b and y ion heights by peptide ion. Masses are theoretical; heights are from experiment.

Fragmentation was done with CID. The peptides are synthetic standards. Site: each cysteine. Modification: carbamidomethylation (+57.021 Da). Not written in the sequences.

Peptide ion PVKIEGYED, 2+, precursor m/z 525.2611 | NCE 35
197.128[9] "b2"
263.087[9] "y2"
325.223[6] "b3"
394.221[11] "b7^2"
426.151[6] "y3"
427.201[5] "y7^2"
438.307[11] "b4"
458.742[100] "b8^2"
476.735[4] "y8^2"
483.172[9] "y4"
567.350[22] "b5"
612.215[5] "y5"
624.372[6] "b6"
725.299[11] "y6"
787.435[32] "b7"
853.394[43] "y7"
916.477[11] "b8"
952.462[8] "y8"

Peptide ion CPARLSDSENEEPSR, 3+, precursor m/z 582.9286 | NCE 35
175.119[4] "y1"
180.106[3] "y3^2"
243.118[3] "b4^2"
244.627[10] "y4^2"
258.091[4] "b2"
262.151[4] "y2"
299.660[3] "b5^2"
329.128[3] "b3"
343.176[11] "b6^2"
359.204[100] "y3"
366.170[14] "y6^2"
400.690[33] "b7^2"
430.691[6] "y7^2"
444.206[13] "b8^2"
474.207[6] "y8^2"
485.229[11] "b4"
488.246[66] "y4"
508.727[51] "b9^2"
531.720[6] "y9^2"
565.748[89] "b10^2"
575.236[59] "y10^2"
598.313[7] "b5"
617.289[40] "y5"
630.270[60] "b11^2"
631.778[16] "y11^2"
685.345[16] "b6"
694.791[66] "b12^2"
709.829[9] "y12^2"
731.332[50] "y6"
743.317[3] "b13^2"
745.348[27] "y13^2"
786.833[1] "b14^2"
793.874[19] "y14^2"
800.372[16] "b7"
860.374[7] "y7"
887.404[10] "b8"
947.406[7] "y8"
1016.447[19] "b9"
1062.433[3] "y9"
1130.490[1] "b10"

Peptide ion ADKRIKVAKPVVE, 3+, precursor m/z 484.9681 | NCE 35
148.060[18] "y1"
247.129[18] "y2"
356.727[46] "b6^2"
371.229[4] "y7^2"
406.261[18] "b7^2"
435.276[7] "y8^2"
441.780[21] "b8^2"
443.250[11] "y4"
505.827[14] "b9^2"
554.353[4] "b10^2"
569.869[11] "y10^2"
571.345[7] "y5"
584.352[14] "b5"
603.888[50] "b11^2"
633.916[21] "y11^2"
642.382[29] "y6"
653.422[100] "b12^2"
712.446[7] "b6"
741.451[29] "y7"

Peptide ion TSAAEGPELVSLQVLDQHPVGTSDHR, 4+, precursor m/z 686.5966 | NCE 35
260.124[3] "b3"
312.178[22] "y2"
331.161[6] "b4"
427.205[1] "y3"
434.717[3] "y8^2"
460.204[13] "b5"
487.580[3] "y13^3"
503.247[11] "y9^2"
514.237[4] "y4"
517.225[4] "b6"
530.266[7] "y14^3"
567.276[28] "y10^2"
596.971[16] "y16^3"
614.278[2] "b7"
615.284[5] "y5"
624.789[72] "y11^2"
629.994[14] "y17^3"
672.306[26] "y6"
730.866[42] "y13^2"
743.321[32] "b8"
762.061[80] "y21^3"
794.895[81] "y14^2"
805.075[1] "y22^3"
851.437[22] "y15^2"
852.433[100] "y24^3"
856.405[25] "b9"
857.089[17] "b25^3"
868.427[11] "y8"
881.444[7] "y25^3"
894.953[72] "y16^2"
938.476[7] "b18^2"
944.487[16] "y17^2"
955.473[23] "b10"
1001.029[5] "y18^2"
1036.537[3] "b20^2"
1042.505[9] "b11"
1114.077[2] "y20^2"
1115.571[1] "b22^2"
1133.545[1] "y10"
1142.588[3] "y21^2"
1155.589[3] "b12"
1207.109[1] "y22^2"
1283.648[5] "b13"
1285.130[4] "b25^2"
1382.716[2] "b14"

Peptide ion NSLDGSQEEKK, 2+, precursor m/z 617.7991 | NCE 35
202.082[13] "b2"
275.208[20] "y2"
315.166[22] "b3"
331.179[1] "y5^2"
374.695[2] "y6^2"
403.206[12] "y7^2"
404.250[10] "y3"
430.193[27] "b4"
460.720[7] "y8^2"
487.215[2] "b5"
517.262[42] "y9^2"
533.293[9] "y4"
544.746[3] "b10^2"
560.778[55] "y10^2"
574.247[7] "b6"
661.352[8] "y5"
702.305[3] "b7"
748.384[12] "y6"
805.405[100] "y7"
831.348[6] "b8"
920.432[100] "y8"
960.391[14] "b9"
1033.516[35] "y9"
1088.485[11] "b10"
1120.548[1] "y10"

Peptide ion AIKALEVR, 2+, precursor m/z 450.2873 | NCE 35
175.119[12] "y1"
185.128[5] "b2"
258.661[2] "y4^2"
274.187[75] "y2"
313.223[6] "b3"
358.227[100] "y6^2"
384.261[16] "b4"
403.230[15] "y3"
414.769[11] "y7^2"
497.345[6] "b5"
516.314[40] "y4"
587.351[92] "y5"
626.387[26] "b6"
715.446[32] "y6"
725.456[3] "b7"

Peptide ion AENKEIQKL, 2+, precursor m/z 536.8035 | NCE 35
201.087[12] "b2"
222.116[2] "b4^2"
260.197[26] "y2"
315.130[3] "b3"
379.742[3] "y6^2"
388.255[8] "y3"
407.209[1] "b7^2"
436.764[100] "y7^2"
443.225[7] "b4"
471.256[13] "b8^2"
501.340[18] "y4"
572.267[12] "b5"
630.382[19] "y5"
685.352[24] "b6"
758.477[10] "y6"
813.410[56] "b7"
872.520[18] "y7"
941.505[5] "b8"

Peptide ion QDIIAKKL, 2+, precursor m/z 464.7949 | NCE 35
244.093[25] "b2"
260.197[50] "y2"
357.177[25] "b3"
399.248[100] "b7^2"
572.413[50] "y5"
685.497[50] "y6"

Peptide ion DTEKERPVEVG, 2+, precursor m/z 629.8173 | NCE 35
217.082[4] "b2"
304.150[2] "y3"
328.690[2] "y6^2"
346.124[3] "b3"
380.185[2] "b6^2"
403.219[2] "y4"
428.712[2] "b7^2"
457.259[20] "y8^2"
474.219[4] "b4"
478.246[10] "b8^2"
500.271[15] "y5"
521.780[12] "y9^2"
542.767[100] "b9^2"
572.304[67] "y10^2"
592.301[88] "b10^2"
603.262[18] "b5"
656.373[33] "y6"
759.363[31] "b6"
785.415[59] "y7"
856.416[3] "b7"
913.510[27] "y8"
955.484[17] "b8"
1042.553[7] "y9"
1084.527[15] "b9"

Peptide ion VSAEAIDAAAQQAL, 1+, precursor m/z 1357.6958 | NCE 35
571.309[3] "b6"
601.330[2] "y6"
672.367[4] "y7"
686.336[3] "b7"
757.373[5] "b8"
787.394[6] "y8"
828.410[23] "b9"
899.447[24] "b10"
900.479[4] "y9"
971.516[3] "y10"
1027.505[40] "b11"
1100.558[2] "y11"
1155.564[64] "b12"
1171.595[3] "y12"
1226.601[100] "b13"